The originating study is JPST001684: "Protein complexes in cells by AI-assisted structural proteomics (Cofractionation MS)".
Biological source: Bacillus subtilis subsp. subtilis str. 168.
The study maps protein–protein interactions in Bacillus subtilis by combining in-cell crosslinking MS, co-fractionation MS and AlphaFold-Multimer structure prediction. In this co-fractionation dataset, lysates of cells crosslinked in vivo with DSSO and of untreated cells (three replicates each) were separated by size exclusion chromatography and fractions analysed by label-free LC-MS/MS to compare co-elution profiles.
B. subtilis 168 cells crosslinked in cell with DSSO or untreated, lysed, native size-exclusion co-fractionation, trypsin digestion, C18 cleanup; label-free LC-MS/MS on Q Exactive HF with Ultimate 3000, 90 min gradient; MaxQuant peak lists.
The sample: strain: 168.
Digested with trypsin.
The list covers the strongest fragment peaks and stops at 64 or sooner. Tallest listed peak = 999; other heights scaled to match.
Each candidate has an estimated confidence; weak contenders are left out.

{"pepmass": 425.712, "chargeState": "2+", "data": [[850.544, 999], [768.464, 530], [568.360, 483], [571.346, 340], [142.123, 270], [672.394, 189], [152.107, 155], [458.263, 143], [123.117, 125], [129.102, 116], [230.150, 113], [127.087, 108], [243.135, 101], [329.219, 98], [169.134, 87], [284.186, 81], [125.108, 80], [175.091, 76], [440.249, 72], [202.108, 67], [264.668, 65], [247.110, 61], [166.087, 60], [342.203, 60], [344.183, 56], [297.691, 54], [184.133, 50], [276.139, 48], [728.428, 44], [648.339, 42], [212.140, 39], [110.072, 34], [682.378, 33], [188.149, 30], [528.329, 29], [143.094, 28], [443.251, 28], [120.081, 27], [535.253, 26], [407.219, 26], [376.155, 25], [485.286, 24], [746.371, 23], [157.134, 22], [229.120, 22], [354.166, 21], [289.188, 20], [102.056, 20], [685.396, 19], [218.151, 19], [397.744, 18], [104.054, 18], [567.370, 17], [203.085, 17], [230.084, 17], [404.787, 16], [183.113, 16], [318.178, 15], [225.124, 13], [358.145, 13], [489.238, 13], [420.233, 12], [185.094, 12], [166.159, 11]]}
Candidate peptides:
1. AMIDMAAK, 90%
Modified residues: none
Formula: C35H63N9O11S2
Monoisotopic mass: 849.4088 Da
Bond coverage: 4 of 7
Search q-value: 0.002
Protein match: DNA polymerase I (polA, O34996)
Taxon: Bacillus subtilis
Order not shown by the fragments: A1-M2, D4-M5, A7-K8
Identified fragments: 104.05 immonium M, 129.10 y1-H2O, 175.09 a2, 203.09 b2, 218.15 y2, 289.19 y3, 535.25 y5, 648.34 y6